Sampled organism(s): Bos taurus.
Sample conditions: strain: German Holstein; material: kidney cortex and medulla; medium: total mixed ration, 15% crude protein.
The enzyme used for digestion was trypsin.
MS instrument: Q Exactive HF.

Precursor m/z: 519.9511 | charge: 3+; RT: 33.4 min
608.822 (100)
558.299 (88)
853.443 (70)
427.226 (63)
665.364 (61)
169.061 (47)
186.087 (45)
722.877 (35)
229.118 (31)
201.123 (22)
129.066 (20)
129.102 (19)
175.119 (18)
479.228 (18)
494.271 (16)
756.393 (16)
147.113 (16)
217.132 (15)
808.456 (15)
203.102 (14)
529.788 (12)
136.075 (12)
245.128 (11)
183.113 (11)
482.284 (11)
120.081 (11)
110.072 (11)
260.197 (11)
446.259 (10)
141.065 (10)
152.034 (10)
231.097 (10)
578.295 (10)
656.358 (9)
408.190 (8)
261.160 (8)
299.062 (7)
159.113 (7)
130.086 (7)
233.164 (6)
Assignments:
  175.119 y1
  494.271 y9 2+
  529.788 y10 2+
  558.299 y11 2+
  608.822 y12 2+
  665.364 y13 2+
  722.877 y14 2+
  229.118 b2
  482.284 y4-NH3
  656.358 y13-H2O 2+
  201.123 a2
  129.066 int. GA
Peptide matches:
  LDLTGASSTNVPARR - 99%
Modifications: none
Elemental formula: C64H112N22O23
Calculated mass: 1556.8271 Da
Mass error: +2.8 ppm
Protein: Heat shock 70 kDa protein 12A (HSPA12A, A0AAA9RXG1)
Measured neutral mass: 1556.831 Da